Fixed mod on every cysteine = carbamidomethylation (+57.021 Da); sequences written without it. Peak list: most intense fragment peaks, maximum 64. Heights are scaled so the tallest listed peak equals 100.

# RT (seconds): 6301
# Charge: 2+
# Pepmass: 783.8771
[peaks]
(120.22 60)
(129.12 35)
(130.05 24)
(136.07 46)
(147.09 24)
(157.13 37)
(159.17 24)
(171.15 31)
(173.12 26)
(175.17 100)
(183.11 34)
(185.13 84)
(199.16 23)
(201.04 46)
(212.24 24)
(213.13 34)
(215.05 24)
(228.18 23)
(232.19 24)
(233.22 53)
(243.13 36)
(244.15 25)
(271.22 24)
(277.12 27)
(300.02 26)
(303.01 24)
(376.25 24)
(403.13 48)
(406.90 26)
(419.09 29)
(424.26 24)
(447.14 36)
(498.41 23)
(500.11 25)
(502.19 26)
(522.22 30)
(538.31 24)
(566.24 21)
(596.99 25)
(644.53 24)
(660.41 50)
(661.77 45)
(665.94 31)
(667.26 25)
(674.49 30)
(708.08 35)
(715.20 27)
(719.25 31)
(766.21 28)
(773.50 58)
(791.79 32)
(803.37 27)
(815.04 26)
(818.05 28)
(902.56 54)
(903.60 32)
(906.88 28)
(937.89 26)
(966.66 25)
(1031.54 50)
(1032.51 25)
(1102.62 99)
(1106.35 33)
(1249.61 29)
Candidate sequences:
1. EMGFAEELSAVLDR - 99%
Precursor mass error: +0.1 ppm; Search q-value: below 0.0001; Source protein: tRNA adenosine deaminase (MSMEI_6162, I7GFN1); Position in protein: 152-165; Taxon: Mycolicibacterium smegmatis; Observed mass: 1565.740 Da; Order not fixed by the main ion series: M2-G3, S9-A10, L12-D13
Fragment annotation: 175.17 = y1, 403.13 = y3, 502.19 = y4, 660.41 = y6, 773.50 = y7, 902.56 = y8, 1031.54 = y9, 1102.62 = y10, 1249.61 = y11, 719.25 = y13^2, 157.13 = y1-H2O, 243.13 = b2-H2O, 447.14 = b4-H2O, 233.22 = a2, 120.22 = Imm-F, 903.60 = y8 13C, 1032.51 = y9 13C

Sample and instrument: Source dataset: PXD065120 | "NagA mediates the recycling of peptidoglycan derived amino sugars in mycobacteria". organism=Mycolicibacterium smegmatis. Sample conditions: material: whole cells; medium: Middlebrook 7H9; time: mid-exponential phase (OD600 0.8); genotype: nagA deletion mutant. Protease for the digest: trypsin. Tandem mass spectra were obtained on Orbitrap Fusion. Fragment tolerance: 0.5 m/z.